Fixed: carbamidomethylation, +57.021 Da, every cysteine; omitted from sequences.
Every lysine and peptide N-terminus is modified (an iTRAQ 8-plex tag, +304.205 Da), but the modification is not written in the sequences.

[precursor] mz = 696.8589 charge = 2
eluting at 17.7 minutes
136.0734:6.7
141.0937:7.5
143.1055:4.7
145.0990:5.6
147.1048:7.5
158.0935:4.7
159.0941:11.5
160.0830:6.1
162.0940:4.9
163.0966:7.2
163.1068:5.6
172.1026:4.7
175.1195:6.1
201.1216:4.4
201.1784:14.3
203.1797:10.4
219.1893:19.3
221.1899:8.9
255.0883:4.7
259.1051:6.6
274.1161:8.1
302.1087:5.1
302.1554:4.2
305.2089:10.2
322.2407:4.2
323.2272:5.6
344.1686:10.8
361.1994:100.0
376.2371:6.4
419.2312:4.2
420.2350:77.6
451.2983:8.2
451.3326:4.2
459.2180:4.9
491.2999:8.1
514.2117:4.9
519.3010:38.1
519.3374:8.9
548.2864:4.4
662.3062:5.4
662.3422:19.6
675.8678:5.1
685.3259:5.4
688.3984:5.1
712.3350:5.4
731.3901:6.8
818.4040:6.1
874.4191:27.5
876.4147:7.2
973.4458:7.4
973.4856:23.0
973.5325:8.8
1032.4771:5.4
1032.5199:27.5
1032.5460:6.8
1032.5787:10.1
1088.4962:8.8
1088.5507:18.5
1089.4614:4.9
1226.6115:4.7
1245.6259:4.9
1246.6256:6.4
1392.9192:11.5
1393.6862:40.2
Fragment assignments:
361.20: y2+
420.24: b1+
519.30: b2+
874.42: y7+
1032.52: b7+
973.49: y8+
159.09: immonium W
344.17: y2-NH3+
731.39: b4+
175.12: y1+
818.40: b5+
158.09: y1-NH3+
Peptide: DVPDSVDWR
Posterior probability: 98%
Close rivals: none
Modified residues: only the fixed ones
Mass error: +3.2 ppm
Intensity explained: 45%
Cleavages seen: 6 of 8

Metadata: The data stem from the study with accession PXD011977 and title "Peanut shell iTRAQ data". Sample source (organism): Arachis hypogaea. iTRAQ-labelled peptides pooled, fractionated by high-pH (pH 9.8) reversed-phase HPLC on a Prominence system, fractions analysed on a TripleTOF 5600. Sample conditions: run type: fraction series; material: shell; extract: high-pH reversed-phase peptide fraction; itraq channels: mixed treatment conditions. Protease used: trypsin. The mass spectrometer used for acquisition was TripleTOF 5600.